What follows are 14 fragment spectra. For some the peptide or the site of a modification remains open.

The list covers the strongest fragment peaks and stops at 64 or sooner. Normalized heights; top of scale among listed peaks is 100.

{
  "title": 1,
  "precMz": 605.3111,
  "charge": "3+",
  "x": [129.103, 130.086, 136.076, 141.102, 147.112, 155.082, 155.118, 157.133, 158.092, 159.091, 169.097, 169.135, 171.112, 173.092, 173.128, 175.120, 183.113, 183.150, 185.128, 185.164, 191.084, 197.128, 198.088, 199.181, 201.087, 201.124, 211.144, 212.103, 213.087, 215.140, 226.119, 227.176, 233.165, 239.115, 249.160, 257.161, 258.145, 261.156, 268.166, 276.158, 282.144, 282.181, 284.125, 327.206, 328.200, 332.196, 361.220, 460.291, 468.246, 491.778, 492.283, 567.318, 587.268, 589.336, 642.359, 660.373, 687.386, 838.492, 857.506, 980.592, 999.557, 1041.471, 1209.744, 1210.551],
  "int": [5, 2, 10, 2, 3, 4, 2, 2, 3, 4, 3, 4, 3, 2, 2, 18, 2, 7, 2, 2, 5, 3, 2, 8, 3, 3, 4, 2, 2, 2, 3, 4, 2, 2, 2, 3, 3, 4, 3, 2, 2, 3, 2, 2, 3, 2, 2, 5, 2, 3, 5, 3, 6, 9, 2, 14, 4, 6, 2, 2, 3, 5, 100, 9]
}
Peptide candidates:
1. APVAEVTEEDIAEVVSR, 99%
Formula: C77H128N20O30 | Backbone bonds with an ion: 10 of 16
Ion assignments: a2 at 141.10; y1-NH3 at 158.09; b2 at 169.10; y1 at 175.12; b3 at 268.17; y3 at 361.22; y4 at 460.29; b5 at 468.25; b6 at 567.32; y5 at 589.34; y6-H2O at 642.36; y6 at 660.37; b10 at 1041.47

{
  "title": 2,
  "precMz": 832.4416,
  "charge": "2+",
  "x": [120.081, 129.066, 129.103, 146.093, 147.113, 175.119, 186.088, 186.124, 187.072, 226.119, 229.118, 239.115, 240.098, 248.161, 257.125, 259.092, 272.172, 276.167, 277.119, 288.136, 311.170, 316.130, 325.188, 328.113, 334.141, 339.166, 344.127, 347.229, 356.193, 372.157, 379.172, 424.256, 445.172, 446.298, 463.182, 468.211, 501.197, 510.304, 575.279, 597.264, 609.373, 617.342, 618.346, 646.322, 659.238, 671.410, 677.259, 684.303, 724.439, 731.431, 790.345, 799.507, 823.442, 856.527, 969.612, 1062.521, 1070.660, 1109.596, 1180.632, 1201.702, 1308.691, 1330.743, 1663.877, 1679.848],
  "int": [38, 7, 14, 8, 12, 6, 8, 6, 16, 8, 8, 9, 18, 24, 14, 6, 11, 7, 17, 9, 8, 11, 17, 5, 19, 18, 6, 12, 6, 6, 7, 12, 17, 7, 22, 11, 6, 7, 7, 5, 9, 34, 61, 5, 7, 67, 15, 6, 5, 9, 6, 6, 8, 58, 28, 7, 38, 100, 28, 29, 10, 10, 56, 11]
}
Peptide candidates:
1. EGFEMTIGKPQVVTK, 99%
Formula: C74H122N18O23S | Backbone bonds with an ion: 12 of 14
Ion assignments: immonium F at 120.08; y1-H2O at 129.10; y1 at 147.11; internal GK at 186.12; b2 at 187.07; internal PQ at 226.12; y2 at 248.16; internal FE at 277.12; b3-H2O at 316.13; internal PQV at 325.19; b3 at 334.14; y3 at 347.23; internal PQVV at 424.26; b4-H2O at 445.17; y4 at 446.30; b4 at 463.18; y6 at 671.41; b6-H2O at 677.26; b7-H2O at 790.35; y7 at 799.51; precursor-H2O++ at 823.44; y8 at 856.53; y9 at 969.61; y10 at 1070.66; y11 at 1201.70; y12 at 1330.74; precursor at 1663.88

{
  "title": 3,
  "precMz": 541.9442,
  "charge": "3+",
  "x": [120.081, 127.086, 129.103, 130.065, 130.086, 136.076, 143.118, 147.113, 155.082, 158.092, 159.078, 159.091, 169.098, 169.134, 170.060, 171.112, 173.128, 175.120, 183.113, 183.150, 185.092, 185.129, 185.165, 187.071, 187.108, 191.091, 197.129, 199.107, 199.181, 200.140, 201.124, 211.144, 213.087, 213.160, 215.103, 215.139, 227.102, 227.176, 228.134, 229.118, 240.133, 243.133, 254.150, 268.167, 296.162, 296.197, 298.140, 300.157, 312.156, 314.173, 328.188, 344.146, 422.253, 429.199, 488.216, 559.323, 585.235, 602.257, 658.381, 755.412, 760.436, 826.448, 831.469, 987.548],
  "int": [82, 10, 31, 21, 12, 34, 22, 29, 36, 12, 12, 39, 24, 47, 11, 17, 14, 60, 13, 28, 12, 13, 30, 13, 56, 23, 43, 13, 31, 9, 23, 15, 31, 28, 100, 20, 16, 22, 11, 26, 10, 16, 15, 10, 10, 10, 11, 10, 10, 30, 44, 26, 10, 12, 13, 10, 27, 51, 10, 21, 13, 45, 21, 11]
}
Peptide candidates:
1. PDFQNPVAGFGVTFK, 90%
Formula: C77H110N18O21 | Backbone bonds with an ion: 6 of 14
Ion assignments: immonium F at 120.08; y1-H2O at 129.10; y1-NH3 at 130.09; y1 at 147.11; a2 at 185.09; b2 at 213.09; internal VAG at 228.13; internal PVA at 268.17; b4 at 488.22; b5-NH3 at 585.24; b5 at 602.26; y7 at 755.41; y8 at 826.45

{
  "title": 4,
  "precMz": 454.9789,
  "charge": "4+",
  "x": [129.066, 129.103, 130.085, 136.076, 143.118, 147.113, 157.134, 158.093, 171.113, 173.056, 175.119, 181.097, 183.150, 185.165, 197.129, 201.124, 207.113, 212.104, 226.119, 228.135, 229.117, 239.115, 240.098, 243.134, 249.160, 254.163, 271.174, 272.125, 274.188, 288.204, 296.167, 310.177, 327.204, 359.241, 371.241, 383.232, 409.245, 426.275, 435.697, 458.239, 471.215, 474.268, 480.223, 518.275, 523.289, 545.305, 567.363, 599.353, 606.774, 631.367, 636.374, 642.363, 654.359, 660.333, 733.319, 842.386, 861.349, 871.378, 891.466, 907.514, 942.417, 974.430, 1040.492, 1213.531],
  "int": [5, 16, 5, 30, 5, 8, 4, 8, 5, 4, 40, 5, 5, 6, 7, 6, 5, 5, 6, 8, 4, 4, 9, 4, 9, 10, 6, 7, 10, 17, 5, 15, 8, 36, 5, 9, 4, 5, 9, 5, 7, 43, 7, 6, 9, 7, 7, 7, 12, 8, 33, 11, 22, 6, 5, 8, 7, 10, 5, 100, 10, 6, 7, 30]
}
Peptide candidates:
1. QQIDEHHAVGDLDALR, 90%
Formula: C76H121N25O27 | Backbone bonds with an ion: 5 of 15
Ion assignments: y1-NH3 at 158.09; y1 at 175.12; internal AVG at 228.14; b2-H2O at 239.12; b2-NH3 at 240.10; y2-NH3 at 271.17; internal VGD at 272.13; y2 at 288.20; y3 at 359.24; b7-H2O++ at 435.70; b8-H2O++ at 471.22; y4 at 474.27; b8++ at 480.22; b11-H2O++ at 606.77; b7-NH3 at 871.38; b8-NH3 at 942.42; b9-H2O at 1040.49; b11-NH3 at 1213.53

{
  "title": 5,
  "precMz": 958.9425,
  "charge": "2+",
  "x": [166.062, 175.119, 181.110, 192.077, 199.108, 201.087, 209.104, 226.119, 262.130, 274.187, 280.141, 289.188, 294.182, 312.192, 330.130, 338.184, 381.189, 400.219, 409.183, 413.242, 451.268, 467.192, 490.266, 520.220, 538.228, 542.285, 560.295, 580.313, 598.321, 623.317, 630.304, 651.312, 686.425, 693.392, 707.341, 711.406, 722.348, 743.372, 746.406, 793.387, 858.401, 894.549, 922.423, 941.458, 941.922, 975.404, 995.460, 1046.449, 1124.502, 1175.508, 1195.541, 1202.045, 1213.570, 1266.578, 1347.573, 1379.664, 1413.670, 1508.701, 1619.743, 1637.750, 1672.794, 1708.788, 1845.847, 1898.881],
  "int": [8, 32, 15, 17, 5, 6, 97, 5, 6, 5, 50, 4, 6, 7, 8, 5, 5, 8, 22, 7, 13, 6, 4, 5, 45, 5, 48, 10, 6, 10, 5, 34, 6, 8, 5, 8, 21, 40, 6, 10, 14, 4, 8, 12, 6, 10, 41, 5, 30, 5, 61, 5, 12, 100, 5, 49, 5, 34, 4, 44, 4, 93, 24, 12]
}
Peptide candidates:
1. AHAEEIAAEHDYELYR, 99%
Formula: C84H121N23O29 | Backbone bonds with an ion: 15 of 15
Ion assignments: y1 at 175.12; a2 at 181.11; internal AE at 201.09; b2 at 209.10; b3-H2O at 262.13; b3 at 280.14; internal AEE at 330.13; y2 at 338.18; a4 at 381.19; b4 at 409.18; y3 at 451.27; internal HAEE at 467.19; b5-H2O at 520.22; b5 at 538.23; y4 at 580.31; a6 at 623.32; b6 at 651.31; b7 at 722.35; y5 at 743.37; b8 at 793.39; y6 at 858.40; b9 at 922.42; y7 at 995.46; y8 at 1124.50; y9 at 1195.54; y10 at 1266.58; y11 at 1379.66; y12 at 1508.70; y13-H2O at 1619.74; y13 at 1637.75; y14 at 1708.79; y15 at 1845.85

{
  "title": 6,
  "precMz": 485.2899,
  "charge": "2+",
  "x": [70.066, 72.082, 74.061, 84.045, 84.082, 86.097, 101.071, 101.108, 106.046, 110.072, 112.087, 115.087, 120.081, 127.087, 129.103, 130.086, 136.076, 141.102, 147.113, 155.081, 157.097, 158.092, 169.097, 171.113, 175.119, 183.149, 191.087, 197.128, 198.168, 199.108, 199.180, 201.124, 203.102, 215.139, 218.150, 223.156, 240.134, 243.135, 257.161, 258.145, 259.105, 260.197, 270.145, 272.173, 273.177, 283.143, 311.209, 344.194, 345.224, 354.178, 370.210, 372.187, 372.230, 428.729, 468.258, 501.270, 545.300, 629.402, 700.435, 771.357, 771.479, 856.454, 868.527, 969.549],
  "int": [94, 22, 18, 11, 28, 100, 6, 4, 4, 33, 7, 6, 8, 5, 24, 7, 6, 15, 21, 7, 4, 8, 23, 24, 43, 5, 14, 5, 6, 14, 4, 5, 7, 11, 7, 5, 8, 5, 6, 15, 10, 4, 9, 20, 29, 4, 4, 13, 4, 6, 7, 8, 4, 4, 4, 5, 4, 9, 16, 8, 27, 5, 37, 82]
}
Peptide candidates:
1. TPAALNAAIK, 99%
Formula: C43H76N12O13 | Backbone bonds with an ion: 6 of 9
Ion assignments: immonium P at 70.07; a1 at 74.06; immonium K-NH3 at 84.08; immonium L/I at 86.10; immonium K at 101.11; y1-H2O at 129.10; y1-NH3 at 130.09; y1 at 147.11; a2 at 171.11; b2 at 199.11; internal PAA at 240.13; y2 at 260.20; b3 at 270.15; internal AALN at 370.21; y6 at 629.40; y7 at 700.44; y8 at 771.48; y9 at 868.53

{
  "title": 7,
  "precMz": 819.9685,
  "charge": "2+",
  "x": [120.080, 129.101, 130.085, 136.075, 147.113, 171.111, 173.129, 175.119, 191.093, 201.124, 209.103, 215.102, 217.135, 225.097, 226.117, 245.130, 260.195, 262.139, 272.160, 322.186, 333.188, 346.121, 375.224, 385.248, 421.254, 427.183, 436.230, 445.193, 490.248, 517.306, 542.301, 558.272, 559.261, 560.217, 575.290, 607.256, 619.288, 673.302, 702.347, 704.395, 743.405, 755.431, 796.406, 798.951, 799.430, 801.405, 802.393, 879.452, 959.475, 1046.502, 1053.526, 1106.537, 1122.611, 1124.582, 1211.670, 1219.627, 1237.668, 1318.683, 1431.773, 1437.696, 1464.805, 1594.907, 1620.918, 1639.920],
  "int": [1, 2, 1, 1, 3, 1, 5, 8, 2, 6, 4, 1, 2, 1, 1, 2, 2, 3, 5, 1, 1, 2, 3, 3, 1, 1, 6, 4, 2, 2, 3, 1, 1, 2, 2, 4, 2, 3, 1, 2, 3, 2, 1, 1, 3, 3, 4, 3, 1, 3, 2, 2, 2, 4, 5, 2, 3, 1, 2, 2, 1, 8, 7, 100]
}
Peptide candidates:
1. TVAILAGNRPEALSAR, 90%
Formula: C70H123N23O22 | Backbone bonds with an ion: 7 of 15
Ion assignments: a2 at 173.13; y1 at 175.12; b2 at 201.12; b3 at 272.16; y3 at 333.19; b4 at 385.25; y5 at 517.31; y7 at 743.41; y11-NH3 at 1124.58; y12-NH3 at 1237.67

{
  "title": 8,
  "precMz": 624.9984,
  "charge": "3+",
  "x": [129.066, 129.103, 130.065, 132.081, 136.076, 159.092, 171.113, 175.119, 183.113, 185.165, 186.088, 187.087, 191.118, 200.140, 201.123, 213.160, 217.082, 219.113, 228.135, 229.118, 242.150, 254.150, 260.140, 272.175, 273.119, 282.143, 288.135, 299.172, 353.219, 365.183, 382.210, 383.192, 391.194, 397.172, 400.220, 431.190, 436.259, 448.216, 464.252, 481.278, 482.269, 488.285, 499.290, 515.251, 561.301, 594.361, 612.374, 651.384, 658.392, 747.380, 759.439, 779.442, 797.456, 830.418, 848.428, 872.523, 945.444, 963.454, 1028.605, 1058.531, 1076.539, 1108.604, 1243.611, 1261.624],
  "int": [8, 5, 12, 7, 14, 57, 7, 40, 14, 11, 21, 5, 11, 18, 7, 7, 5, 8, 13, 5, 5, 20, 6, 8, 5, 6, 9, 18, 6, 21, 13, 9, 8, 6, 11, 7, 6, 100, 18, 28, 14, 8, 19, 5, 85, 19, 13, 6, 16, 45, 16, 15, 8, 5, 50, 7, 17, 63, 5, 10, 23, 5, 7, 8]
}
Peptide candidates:
1. QVATVIGQLDTWIGTDR, 99%
Formula: C82H133N23O27 | Backbone bonds with an ion: 13 of 16
Ion assignments: immonium W at 159.09; internal VA at 171.11; y1 at 175.12; internal TV-H2O at 183.11; internal VI-CO at 185.17; internal GQ at 186.09; a2 at 200.14; internal TV at 201.12; internal VI at 213.16; internal DT at 217.08; b2 at 228.14; internal LD at 229.12; internal QL at 242.15; internal TW-CO at 260.14; y2-NH3 at 273.12; b3-NH3 at 282.14; internal TW at 288.14; b3 at 299.17; b4-H2O at 382.21; b4-NH3 at 383.19; y3 at 391.19; b4 at 400.22; y4-NH3 at 431.19; y4 at 448.22; b5-H2O at 481.28; b5 at 499.29; y5 at 561.30; b6-H2O at 594.36; b6 at 612.37; b7-H2O at 651.38; y6 at 747.38; b8-H2O at 779.44; b8 at 797.46; y7-H2O at 830.42; y7 at 848.43; y8-H2O at 945.44; y8 at 963.45; y9-H2O at 1058.53; y9 at 1076.54; b11-H2O at 1108.60; y11-H2O at 1243.61; y11 at 1261.62

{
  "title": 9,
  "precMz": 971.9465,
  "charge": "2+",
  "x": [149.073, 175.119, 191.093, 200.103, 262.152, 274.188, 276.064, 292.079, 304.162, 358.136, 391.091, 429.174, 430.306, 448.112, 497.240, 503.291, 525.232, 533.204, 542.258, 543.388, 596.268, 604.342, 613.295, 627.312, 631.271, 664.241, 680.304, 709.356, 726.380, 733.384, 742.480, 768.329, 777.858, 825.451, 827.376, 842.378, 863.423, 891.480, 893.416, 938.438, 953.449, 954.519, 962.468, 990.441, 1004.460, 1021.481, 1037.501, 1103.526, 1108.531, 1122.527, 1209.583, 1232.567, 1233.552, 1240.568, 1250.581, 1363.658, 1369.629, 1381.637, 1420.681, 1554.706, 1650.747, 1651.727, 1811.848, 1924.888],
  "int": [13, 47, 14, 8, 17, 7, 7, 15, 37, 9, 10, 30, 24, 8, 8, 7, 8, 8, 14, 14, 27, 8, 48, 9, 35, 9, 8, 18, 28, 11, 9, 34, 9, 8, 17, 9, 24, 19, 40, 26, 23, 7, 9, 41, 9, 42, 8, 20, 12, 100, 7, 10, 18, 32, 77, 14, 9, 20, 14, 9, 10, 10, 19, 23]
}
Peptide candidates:
1. MKEGQEHIYFMTGESR, 99%
Formula: C83H127N23O27S2 | Backbone bonds with an ion: 11 of 15
Ion assignments: y1 at 175.12; y2 at 262.15; y6 at 680.30; y13++ at 777.86; y7 at 827.38; y14++ at 842.38; b8 at 953.45; y8 at 990.44; y9 at 1103.53; y10 at 1240.57; y11 at 1369.63; y13 at 1554.71; y15 at 1811.85

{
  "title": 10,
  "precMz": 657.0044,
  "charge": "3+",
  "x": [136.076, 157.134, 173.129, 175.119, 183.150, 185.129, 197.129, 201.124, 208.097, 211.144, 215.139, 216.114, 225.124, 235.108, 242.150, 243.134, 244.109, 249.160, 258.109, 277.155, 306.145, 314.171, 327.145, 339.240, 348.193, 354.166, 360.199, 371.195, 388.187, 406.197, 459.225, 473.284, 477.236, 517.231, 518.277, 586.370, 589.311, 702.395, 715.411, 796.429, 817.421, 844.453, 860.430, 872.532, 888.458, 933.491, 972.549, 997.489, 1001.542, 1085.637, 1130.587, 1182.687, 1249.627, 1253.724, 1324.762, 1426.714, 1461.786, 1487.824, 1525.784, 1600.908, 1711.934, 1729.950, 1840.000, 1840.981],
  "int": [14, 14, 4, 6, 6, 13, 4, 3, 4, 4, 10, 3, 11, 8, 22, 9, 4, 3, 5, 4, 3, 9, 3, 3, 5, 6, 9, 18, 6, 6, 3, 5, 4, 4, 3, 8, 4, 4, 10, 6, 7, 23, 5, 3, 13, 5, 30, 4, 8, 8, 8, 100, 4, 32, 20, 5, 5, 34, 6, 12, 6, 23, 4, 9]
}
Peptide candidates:
1. GWTVVLASSAHGPELAAM(ox)R, 90%
Formula: C86H137N25O26S | Backbone bonds with an ion: 6 of 18
Ion assignments: y1 at 175.12; a2 at 216.11; b2 at 244.11; b3-H2O at 327.15; b8-H2O at 796.43; y8 at 860.43; y9-CH4SO at 933.49; y9 at 997.49; y13-CH4SO at 1249.63; y14 at 1426.71; y15-CH4SO at 1461.79; y15 at 1525.78

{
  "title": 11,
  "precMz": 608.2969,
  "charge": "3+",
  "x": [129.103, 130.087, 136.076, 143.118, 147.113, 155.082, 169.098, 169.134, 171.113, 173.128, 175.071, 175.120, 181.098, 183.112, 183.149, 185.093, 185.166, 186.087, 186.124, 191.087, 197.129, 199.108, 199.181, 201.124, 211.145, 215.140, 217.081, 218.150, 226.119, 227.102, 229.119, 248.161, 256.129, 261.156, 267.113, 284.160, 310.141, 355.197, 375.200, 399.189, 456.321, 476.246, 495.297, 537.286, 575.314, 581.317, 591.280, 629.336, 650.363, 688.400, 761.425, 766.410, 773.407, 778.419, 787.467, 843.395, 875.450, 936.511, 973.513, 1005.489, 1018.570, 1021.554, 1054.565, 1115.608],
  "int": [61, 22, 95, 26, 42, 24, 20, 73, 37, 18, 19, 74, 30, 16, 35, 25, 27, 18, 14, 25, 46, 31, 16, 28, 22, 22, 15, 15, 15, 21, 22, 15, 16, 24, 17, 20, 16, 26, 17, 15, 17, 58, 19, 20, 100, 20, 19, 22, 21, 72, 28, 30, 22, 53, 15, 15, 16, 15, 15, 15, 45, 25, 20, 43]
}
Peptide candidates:
1. DSGYEVEAANVLVTNGGK, 90%
Formula: C77H123N21O30 | Backbone bonds with an ion: 7 of 17
Ion assignments: y1-H2O at 129.10; y1-NH3 at 130.09; immonium Y at 136.08; y1 at 147.11; a2 at 175.07; y2-H2O at 186.12; y3 at 261.16; y4 at 375.20; y5 at 476.25; y6 at 575.31; y7 at 688.40; y15-H2O++ at 773.41; y8 at 787.47

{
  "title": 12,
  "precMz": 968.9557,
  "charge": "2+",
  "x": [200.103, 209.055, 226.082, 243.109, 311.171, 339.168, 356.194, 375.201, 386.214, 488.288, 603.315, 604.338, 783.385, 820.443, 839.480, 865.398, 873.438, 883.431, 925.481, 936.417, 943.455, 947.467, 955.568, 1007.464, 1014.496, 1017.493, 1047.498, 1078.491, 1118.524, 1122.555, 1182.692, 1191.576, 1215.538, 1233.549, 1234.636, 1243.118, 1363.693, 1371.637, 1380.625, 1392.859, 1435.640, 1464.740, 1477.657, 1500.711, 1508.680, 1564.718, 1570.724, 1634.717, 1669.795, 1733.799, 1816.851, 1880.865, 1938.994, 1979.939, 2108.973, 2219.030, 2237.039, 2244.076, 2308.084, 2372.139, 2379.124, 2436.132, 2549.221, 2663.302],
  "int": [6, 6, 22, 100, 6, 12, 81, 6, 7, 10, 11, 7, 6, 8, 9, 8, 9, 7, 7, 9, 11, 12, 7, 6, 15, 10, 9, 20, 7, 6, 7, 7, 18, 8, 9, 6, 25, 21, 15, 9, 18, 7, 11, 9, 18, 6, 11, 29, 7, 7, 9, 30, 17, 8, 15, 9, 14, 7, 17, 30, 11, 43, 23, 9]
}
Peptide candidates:
1. GAFALDGDTAAWVTADEAR, 60%
Ion assignments: y3 at 375.20; y8 at 947.47; y14 at 1477.66

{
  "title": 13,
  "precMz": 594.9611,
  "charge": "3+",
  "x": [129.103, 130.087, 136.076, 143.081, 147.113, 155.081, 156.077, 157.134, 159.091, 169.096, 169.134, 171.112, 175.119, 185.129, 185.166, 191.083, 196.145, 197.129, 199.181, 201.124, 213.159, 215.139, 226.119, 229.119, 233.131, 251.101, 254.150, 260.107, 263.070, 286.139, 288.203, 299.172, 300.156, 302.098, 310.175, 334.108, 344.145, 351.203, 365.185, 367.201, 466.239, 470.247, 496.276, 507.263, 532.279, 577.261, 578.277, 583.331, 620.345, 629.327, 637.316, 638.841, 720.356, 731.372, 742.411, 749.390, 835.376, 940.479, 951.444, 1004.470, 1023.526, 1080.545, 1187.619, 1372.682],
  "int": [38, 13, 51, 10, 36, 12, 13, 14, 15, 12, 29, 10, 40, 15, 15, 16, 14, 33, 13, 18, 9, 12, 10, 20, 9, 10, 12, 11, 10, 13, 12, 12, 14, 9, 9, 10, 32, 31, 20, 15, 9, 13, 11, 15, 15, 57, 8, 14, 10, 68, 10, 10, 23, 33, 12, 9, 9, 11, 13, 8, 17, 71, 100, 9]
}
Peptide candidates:
1. LDDYPVGPDDILHTGR, 99%
Formula: C78H119N21O27 | Backbone bonds with an ion: 8 of 15
Ion assignments: immonium Y at 136.08; y1 at 175.12; a2 at 201.12; b2 at 229.12; internal PVG at 254.15; b3 at 344.15; internal PVGP at 351.20; y4 at 470.25; y5 at 583.33; y12++ at 638.84; y9 at 1023.53; y10 at 1080.55

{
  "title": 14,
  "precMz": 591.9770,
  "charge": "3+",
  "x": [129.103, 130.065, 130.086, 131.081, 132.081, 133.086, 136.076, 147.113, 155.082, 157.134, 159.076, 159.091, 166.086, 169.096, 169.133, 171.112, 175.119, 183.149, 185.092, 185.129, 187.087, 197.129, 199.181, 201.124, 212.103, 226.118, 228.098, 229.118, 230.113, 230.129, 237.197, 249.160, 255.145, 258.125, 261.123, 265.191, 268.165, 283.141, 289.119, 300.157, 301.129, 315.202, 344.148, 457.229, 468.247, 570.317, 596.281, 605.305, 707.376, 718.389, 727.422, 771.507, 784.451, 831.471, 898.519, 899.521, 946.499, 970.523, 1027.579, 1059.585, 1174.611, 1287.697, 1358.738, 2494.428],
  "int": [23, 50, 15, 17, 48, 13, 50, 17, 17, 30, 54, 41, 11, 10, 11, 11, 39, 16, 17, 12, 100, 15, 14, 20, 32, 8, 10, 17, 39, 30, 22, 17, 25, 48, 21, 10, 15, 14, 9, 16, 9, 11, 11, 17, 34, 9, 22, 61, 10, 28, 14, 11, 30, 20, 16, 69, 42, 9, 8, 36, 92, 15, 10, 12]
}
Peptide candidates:
1. AWSAAIDLDLIHYGTK, 99%
Formula: C82H124N20O24 | Backbone bonds with an ion: 11 of 15
Ion assignments: y1-H2O at 129.10; y1-NH3 at 130.09; immonium Y at 136.08; y1 at 147.11; immonium W at 159.09; internal SAA-H2O at 212.10; internal SAA at 230.11; a2 at 230.13; b2 at 258.13; internal AID at 300.16; internal DLD at 344.15; internal IDLD at 457.23; y4 at 468.25; y5 at 605.31; y6 at 718.39; y7 at 831.47; y8 at 946.50; y9 at 1059.59; y10 at 1174.61; y11 at 1287.70; y12 at 1358.74

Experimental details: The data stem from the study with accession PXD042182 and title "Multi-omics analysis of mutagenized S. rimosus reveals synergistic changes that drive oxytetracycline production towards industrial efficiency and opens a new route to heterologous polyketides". The material is from Streptomyces rimosus subsp. rimosus. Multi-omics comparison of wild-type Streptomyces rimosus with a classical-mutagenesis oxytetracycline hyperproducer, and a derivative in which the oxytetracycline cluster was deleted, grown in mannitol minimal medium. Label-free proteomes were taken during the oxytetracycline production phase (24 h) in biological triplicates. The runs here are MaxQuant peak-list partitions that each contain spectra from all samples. The proteins had been digested by trypsin. The instrument in this experiment was Q Exactive HF. The peak lists were processed by MaxQuant, which moves fragments of known charge to their 1+ m/z.